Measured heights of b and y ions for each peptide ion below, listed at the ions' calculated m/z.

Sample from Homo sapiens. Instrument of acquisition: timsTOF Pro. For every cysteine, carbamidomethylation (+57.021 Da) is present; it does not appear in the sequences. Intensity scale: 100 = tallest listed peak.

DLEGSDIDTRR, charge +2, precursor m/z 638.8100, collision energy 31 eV
(331.220,100) [y2]; (358.161,35) [b3]; (432.268,89) [y3]; (502.214,63) [b5]; (547.295,80) [y4]; (617.241,53) [b6]; (660.379,60) [y5]; (730.325,47) [b7]; (845.352,98) [b8]; (862.438,41) [y7];
(919.459,64) [y8]; (1048.502,42) [y9]

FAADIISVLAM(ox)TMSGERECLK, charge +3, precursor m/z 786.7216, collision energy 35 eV
(518.261,69) [b5]; (679.299,100) [y11²⁺]; (817.445,20) [b8]; (820.894,58) [y14²⁺]; (864.410,61) [y15²⁺]; (891.435,45) [y7]; (920.952,65) [y16²⁺]; (977.494,48) [y17²⁺]; (1109.508,49) [y9]

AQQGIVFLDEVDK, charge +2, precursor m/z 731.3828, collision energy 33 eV
(328.162,43) [b3]; (385.183,88) [b4]; (490.251,100) [y4]; (498.267,83) [b5]; (597.336,36) [b6]; (605.278,42) [y5]; (718.362,60) [y6]; (744.404,47) [b7]; (857.488,70) [b8]; (865.430,76) [y7];
(964.499,69) [y8]; (1077.583,36) [y9]; (1134.604,34) [y10]; (1262.663,78) [y11]

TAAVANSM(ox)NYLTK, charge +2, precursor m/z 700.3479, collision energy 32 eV
(248.160,94) [y2]; (343.198,68) [b4]; (785.386,100) [y6]; (872.418,78) [y7]; (986.461,63) [y8]; (1057.498,97) [y9]; (1152.535,85) [b11]; (1156.567,9) [y10]; (1227.604,37) [y11]

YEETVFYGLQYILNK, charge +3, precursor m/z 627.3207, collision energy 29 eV
(261.156,100) [y2]; (374.240,63) [y3]; (487.324,78) [y4]; (622.272,69) [b5]; (629.845,95) [y10²⁺]; (650.387,75) [y5]; (769.340,81) [b6]; (778.446,71) [y6]; (891.530,40) [y7]; (932.404,33) [b7];
(948.551,60) [y8]; (989.425,38) [b8]

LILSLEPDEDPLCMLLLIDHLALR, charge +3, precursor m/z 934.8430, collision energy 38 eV
(227.175,100) [b2]; (837.494,64) [y7]; (1067.555,47) [y18²⁺]; (1176.746,47) [y10]; (1288.677,37) [y22²⁺]

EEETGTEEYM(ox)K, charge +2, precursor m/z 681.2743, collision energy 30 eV
(259.092,64) [b2]; (294.148,86) [y2]; (388.135,100) [b3]; (715.297,43) [y5]; (873.366,7) [y7]; (974.414,8) [y8]

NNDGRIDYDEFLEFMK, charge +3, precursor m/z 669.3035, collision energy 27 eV
(344.120,60) [b3]; (425.222,63) [y3]; (474.712,56) [b8²⁺]; (532.226,100) [b9²⁺]; (554.264,27) [y4]; (557.243,31) [b5]; (611.278,26) [y9²⁺]; (667.348,36) [y5]; (670.281,80) [b11²⁺]; (785.354,33) [b7];
(814.417,67) [y6]; (831.895,64) [y13²⁺]; (864.879,40) [b14²⁺]; (889.409,64) [y14²⁺]; (930.399,25) [b15²⁺]; (943.459,45) [y7]; (946.430,78) [y15²⁺]; (1058.486,48) [y8]; (1063.444,37) [b9]; (1192.487,24) [b10];
(1339.555,14) [b11]

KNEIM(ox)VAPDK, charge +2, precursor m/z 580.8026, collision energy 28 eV
(243.145,36) [b2]; (359.193,100) [y3]; (372.188,34) [b3]; (430.230,72) [y4]; (485.272,55) [b4]; (529.298,43) [y5]; (632.307,66) [b5]; (676.333,47) [y6]; (731.376,91) [b6]; (789.417,17) [y7];
(802.413,72) [b7]; (918.460,77) [y8]; (1014.492,40) [b9]; (1032.503,56) [y9]

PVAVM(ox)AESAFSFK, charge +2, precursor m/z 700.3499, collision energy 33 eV
(268.166,58) [b3]; (294.181,100) [y2]; (367.234,96) [b4]; (514.269,19) [b5]; (528.282,41) [y4]; (585.307,70) [b6]; (686.351,73) [y6]; (815.393,93) [y7]; (886.430,60) [y8]; (1033.466,96) [y9];
(1132.534,63) [y10]; (1203.571,47) [y11]

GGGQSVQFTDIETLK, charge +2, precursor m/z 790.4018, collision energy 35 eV
(260.197,30) [y2]; (300.130,100) [b4]; (361.245,21) [y3]; (387.162,25) [b5]; (486.231,27) [b6]; (490.287,40) [y4]; (603.371,75) [y5]; (614.289,19) [b7]; (718.398,24) [y6]; (761.358,42) [b8];
(819.446,54) [y7]; (862.405,53) [b9]; (966.514,21) [y8]; (977.432,12) [b10]; (1090.516,10) [b11]; (1094.573,39) [y9]; (1193.641,22) [y10]; (1219.559,15) [b12]; (1280.673,21) [y11]

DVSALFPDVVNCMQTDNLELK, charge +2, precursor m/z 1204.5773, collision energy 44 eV
(260.197,25) [y2]; (373.172,46) [b4]; (389.239,62) [y3]; (486.256,100) [b5]; (502.324,35) [y4]; (616.366,24) [y5]; (633.324,80) [b6]; (731.393,46) [y6]; (832.441,37) [y7]; (845.404,10) [b8];
(944.472,35) [b9]; (960.500,41) [y8]; (1043.541,30) [b10]; (1091.540,11) [y9]; (1251.571,32) [y10]; (1365.614,33) [y11]; (1464.682,17) [y12]

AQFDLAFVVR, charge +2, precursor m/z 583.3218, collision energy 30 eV
(274.187,55) [y2]; (347.171,88) [b3]; (373.256,73) [y3]; (462.198,37) [b4]; (520.324,47) [y4]; (575.282,42) [b5]; (591.361,100) [y5]; (646.320,47) [b6]; (704.445,96) [y6]; (819.472,28) [y7];
(966.541,76) [y8]